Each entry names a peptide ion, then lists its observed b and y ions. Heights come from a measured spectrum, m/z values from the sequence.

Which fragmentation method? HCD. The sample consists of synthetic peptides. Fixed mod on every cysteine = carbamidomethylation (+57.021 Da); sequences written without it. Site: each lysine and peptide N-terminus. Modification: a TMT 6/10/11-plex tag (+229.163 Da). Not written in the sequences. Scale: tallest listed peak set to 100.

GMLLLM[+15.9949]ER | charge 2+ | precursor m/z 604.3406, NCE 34
175.119 92 y1
287.192 14 b1
304.162 16 y2
418.232 25 b2
531.316 61 b3
644.400 100 b4
677.365 5 y5
757.484 65 b5
904.520 8 b6
1033.562 8 b7

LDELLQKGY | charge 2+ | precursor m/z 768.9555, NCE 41
182.081 2 y1
343.254 25 b1
458.281 86 b2
587.324 100 b3
596.361 46 y3
649.908 8 b7++
678.419 3 b8++
700.408 82 b4
724.419 31 y4
813.492 58 b5
837.503 25 y5
941.551 33 b6
950.587 11 y6
1079.630 15 y7
1194.657 12 y8

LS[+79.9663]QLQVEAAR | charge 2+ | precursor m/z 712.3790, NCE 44
175.119 100 y1
246.156 13 y2
317.193 58 y3
343.254 45 b1
446.236 11 y4
545.304 10 y5
638.311 4 b3
673.363 8 y6
751.395 4 b4
786.447 9 y7
879.454 4 b5
914.505 6 y8

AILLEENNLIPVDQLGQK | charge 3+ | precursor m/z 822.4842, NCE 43
301.207 26 b1
376.276 37 y1
414.291 51 b2
504.334 14 y2
527.375 100 b3
561.356 62 y3
640.460 77 b4
674.440 22 y4
769.502 68 b5
802.498 17 y5
898.545 41 b6
917.525 14 y6
1012.588 20 b7
1016.594 4 y7
1113.646 40 y8
1126.631 23 b8
1239.715 6 b9

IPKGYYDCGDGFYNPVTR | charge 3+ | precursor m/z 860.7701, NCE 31
175.119 25 y1
343.254 100 b1
648.374 75 b7++
814.413 50 b10++
953.484 75 y8
1119.528 25 y17++
1285.563 50 y11